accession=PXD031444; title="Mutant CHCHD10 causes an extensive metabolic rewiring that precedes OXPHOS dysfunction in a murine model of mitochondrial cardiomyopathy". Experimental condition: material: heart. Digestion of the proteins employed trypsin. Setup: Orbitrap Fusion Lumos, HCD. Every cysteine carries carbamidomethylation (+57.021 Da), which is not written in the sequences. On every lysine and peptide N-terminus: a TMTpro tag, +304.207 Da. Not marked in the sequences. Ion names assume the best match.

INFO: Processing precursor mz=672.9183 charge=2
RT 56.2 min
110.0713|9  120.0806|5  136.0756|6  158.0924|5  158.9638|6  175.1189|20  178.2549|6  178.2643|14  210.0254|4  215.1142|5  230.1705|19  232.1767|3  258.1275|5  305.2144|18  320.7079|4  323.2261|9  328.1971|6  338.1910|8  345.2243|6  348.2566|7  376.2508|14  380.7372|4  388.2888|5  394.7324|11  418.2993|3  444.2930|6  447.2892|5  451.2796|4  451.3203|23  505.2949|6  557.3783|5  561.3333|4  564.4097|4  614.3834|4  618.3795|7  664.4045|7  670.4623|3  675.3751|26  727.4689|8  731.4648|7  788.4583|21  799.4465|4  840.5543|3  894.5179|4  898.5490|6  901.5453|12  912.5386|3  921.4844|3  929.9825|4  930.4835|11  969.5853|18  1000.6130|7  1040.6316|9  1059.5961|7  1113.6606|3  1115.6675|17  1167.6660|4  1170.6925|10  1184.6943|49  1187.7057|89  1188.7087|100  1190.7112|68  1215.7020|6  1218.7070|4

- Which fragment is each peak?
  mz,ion
175.1189,y(1) +R
345.2243,y(3) +LG
444.2930,y(4) +V
557.3783,y(5) +I
670.4623,y(6) +L
898.5490,y(8) +NN
969.5853,y(9) +A
376.2508,b(1) +A
447.2892,b(2) +A
561.3333,b(3) +N
675.3751,b(4) +N
788.4583,b(5) +L
901.5453,b(6) +I
1000.6130,b(7) +V
158.0924,y(1)-NH3
215.1142,y(2)-NH3
328.1971,y(3)-NH3
348.2566,a(1)
664.4045,parent-NH3++
305.2144,cleaved tag

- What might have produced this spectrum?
  AANNLIVLGR (0.99)

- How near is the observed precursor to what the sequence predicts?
  Calculated m/z: 672.9178; error: +0.8 ppm.